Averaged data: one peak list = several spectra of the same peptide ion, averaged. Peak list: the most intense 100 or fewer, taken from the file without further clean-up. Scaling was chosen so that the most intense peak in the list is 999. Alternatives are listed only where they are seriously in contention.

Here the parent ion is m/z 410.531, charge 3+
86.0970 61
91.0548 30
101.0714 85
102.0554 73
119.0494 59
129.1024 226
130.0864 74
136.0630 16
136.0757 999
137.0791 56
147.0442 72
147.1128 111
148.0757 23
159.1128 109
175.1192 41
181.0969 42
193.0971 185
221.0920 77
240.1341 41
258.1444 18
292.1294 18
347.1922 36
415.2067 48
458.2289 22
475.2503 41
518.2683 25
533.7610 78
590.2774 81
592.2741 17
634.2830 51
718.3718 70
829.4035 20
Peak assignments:
147.1128: y(1) +K
347.1922: y(3) +AE
475.2503: y(4) +Q
590.2774: y(5) +D
718.3718: y(6) +K
533.7610: y(9)++ +GYQ
221.0920: b(2) +YG
129.1024: y(1)-H2O
130.0864: y(1)-NH3
258.1444: y(2)-H2O
458.2289: y(4)-NH3
829.4035: y(7)-NH3
415.2067: y(7)-NH3++
193.0971: a(2)
292.1294: YQ internal
101.0714: imm(Q)
102.0554: imm(E)
136.0757: imm(Y)
137.0791: imm(Y) isotope
Peptide matches:
#1 YGYQKDQAEK: confident, 99%
Molecular formula: C54H80N14O19
Calculated monoisotopic mass: 1228.5724 Da
Share of listed intensity explained: 80%
Bond coverage: 7 of 9
Protein's organism: Escherichia coli

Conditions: The sample originates from Escherichia coli. The fragments were produced by HCD.